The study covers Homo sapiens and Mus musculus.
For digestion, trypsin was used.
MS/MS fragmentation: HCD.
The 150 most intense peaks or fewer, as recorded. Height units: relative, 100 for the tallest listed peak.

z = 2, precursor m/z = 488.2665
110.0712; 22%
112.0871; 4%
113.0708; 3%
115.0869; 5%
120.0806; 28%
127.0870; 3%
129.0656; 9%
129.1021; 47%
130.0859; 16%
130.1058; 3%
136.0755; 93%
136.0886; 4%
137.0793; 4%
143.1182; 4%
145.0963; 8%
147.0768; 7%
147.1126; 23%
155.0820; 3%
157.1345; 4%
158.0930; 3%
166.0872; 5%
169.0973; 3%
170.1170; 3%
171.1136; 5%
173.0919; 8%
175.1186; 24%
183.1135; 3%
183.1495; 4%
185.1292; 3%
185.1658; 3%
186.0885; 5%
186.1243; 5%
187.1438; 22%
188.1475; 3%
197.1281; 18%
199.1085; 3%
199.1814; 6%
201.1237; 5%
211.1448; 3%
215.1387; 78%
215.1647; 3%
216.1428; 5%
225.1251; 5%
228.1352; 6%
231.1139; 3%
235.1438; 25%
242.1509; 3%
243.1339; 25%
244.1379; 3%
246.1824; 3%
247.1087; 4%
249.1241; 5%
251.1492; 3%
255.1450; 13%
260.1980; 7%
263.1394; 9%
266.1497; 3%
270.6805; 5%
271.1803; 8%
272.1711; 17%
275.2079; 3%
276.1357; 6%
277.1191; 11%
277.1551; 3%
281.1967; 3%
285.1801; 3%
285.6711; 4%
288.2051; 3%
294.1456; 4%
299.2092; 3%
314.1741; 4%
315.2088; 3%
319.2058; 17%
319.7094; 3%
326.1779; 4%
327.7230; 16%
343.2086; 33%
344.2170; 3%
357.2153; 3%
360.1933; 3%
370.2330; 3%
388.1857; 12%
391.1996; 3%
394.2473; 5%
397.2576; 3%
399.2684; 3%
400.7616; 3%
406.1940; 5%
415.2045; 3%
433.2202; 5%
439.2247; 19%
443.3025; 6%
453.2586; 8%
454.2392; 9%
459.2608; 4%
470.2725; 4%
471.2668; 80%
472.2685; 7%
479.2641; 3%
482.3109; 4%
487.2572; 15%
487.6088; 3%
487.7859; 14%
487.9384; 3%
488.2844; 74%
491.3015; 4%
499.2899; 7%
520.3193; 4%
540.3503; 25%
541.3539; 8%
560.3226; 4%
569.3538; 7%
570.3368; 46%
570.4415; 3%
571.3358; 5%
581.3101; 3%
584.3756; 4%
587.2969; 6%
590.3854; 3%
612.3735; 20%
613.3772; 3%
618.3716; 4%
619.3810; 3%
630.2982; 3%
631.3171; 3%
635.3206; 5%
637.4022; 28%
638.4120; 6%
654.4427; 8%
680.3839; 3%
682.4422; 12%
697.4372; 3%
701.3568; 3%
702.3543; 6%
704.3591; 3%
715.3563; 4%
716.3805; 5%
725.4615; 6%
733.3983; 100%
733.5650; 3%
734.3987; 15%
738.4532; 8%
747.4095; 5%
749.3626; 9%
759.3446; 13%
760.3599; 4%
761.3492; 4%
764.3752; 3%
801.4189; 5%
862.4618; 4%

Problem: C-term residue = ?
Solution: Arginine, symbol R.

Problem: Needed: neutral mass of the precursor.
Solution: The neutral mass is 974.518 Da, from (m/z − 1.00728) × 2.

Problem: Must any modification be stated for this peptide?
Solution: Nope.

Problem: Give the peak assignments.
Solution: immonium R-17 at 112.0871; immonium Y at 136.0755; immonium Y iso1 at 137.0793; y1-17 at 158.0930; internal AP at 169.0973; y1 at 175.1186; a2 at 215.1387; a2 iso1 at 216.1428; b2-18 at 225.1251; internal VQ at 228.1352; internal YV-28 at 235.1438; b2 at 243.1339; b2 iso1 at 244.1379; y2-17 at 255.1450; internal YV at 263.1394; y2 at 272.1711; y5-17^2+ at 277.1551; y5^2+ at 285.6711; y3-17 at 326.1779; y3 at 343.2086; b3-18 at 388.1857; internal YVQ at 391.1996; b3 at 406.1940; y4-18 at 453.2586; y4-17 at 454.2392; y4 at 471.2668; y4 iso1 at 472.2685; prec-18^2+ at 479.2641; y5 at 570.3368; y5 iso1 at 571.3358; b6 at 704.3591; y6 at 733.3983; y6 iso1 at 734.3987; b7 at 801.4189

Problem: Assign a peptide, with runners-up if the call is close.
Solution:
#1 EIYVQAPR (secure)

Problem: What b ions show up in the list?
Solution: b2, b3, b6 and b7.

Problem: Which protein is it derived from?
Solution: Leucine-rich repeat LGI family member 2 (LGI2, Q8N0V4, Homo sapiens), residues 504 to 511 (not unique: other genes encoding it, 1).